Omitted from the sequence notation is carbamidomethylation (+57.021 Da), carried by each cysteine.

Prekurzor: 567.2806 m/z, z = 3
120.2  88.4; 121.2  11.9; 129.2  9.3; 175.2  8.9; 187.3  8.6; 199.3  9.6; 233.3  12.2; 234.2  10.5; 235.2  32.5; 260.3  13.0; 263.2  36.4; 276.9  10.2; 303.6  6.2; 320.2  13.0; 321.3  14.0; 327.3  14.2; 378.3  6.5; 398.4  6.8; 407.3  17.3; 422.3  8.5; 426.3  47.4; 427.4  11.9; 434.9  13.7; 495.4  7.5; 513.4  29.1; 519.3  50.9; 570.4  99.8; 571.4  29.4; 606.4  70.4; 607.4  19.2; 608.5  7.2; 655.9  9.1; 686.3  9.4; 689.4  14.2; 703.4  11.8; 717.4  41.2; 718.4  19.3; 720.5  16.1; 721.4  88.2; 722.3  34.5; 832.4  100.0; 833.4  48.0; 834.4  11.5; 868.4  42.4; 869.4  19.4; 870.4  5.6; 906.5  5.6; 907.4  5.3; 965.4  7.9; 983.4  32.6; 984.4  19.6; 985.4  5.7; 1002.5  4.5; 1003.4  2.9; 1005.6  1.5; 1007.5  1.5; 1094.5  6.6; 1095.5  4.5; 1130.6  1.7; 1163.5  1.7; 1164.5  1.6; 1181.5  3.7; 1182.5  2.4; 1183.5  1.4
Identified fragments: 321.3 = y3 +SSK, 422.3 = y4 +T, 519.3 = y5 +P, 260.3 = y5^2, 606.4 = y6 +S, 303.6 = y6^2, 721.4 = y7 +D, 868.4 = y8 +F, 434.9 = y8^2, 983.4 = y9 +D, 1130.6 = y10 +F, 327.3 = b3 +RAV, 426.3 = b4 +V, 513.4 = b5 +S, 570.4 = b6 +G, 717.4 = b7 +F, 832.4 = b8 +D, 1094.5 = b10 +FD, 1181.5 = b11 +S, 703.4 = y7-H2O, 965.4 = y9-H2O, 495.4 = b5-H2O, 1163.5 = b11-H2O, 398.4 = a4, 689.4 = a7, 129.2 = a1 or y1-H2O, 120.2 = immonium F, 427.4 = b4 M+1, 571.4 = b6 M+1, 607.4 = y6 M+1, 718.4 = b7 M+1, 722.3 = y7 M+1, 833.4 = b8 M+1, 869.4 = y8 M+1, 984.4 = y9 M+1, 1095.5 = b10 M+1, 1182.5 = b11 M+1
Likeliest peptide: RAVVSGFDFDSPTSSK
Probability correct: 99%
Mass error: -0.8 ppm
Matched intensity: 80%
Bonds covered: 11 of 15
Protein: Rho guanine nucleotide exchange factor 26 (Arhgef26, D3YYY8)
Position in protein: 317-332
Species: Mus musculus

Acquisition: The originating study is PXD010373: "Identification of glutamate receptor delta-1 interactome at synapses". Sample species: Mus musculus. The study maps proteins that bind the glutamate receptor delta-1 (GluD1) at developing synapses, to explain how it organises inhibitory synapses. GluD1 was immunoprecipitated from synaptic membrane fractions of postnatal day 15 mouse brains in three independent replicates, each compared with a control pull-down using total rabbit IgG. Conditions of this sample: strain: Swiss; material: brain synaptic membrane fraction; time: postnatal day 15; extract: immunoprecipitation, on-bead tryptic digest. Cleavage enzyme: trypsin. Note that the data were acquired on Orbitrap Fusion Lumos with HCD fragmentation. Fragment m/z values are accurate only to about 0.5.